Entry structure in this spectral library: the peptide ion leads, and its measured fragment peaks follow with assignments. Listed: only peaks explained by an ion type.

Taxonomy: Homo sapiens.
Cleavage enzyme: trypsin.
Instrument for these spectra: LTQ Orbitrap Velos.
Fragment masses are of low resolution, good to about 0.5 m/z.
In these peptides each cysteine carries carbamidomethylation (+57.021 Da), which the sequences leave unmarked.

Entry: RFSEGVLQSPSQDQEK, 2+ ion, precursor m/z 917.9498
519.36 173 y4
520.30 255 b4
577.35 202 b5
648.39 394 a6
658.62 251 y12^2
676.49 386 b6
772.45 355 b7-NH3
789.57 564 b7
790.45 330 b7 iso1
831.41 914 y7
832.55 315 y7 iso1
986.55 176 b9-H2O
1004.58 999 b9
1005.61 488 b9 iso1
1029.56 200 y9-NH3
1159.58 263 y10
1160.67 171 y10 iso1
1315.58 179 y12
1316.74 249 b12
1431.76 486 b13
1432.78 317 b13 iso1
1559.84 206 b14
1688.95 192 b15
1689.91 173 b15 iso1
Reliability: very strong, 99%

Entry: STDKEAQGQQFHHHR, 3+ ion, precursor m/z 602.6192
175.12 157 y1
312.26 534 y2
449.31 661 y3
450.29 213 y3 iso1
523.93 510 y8^2
561.41 251 b5
623.60 956 y10^2
679.10 745 b12^2 or y11-H2O^2
688.12 999 y11^2
733.47 358 y5
734.54 190 y5 iso1
752.21 461 y12^2
809.71 492 y13^2
816.74 195 b14^2
861.59 157 y6
Reliability: very strong, 99%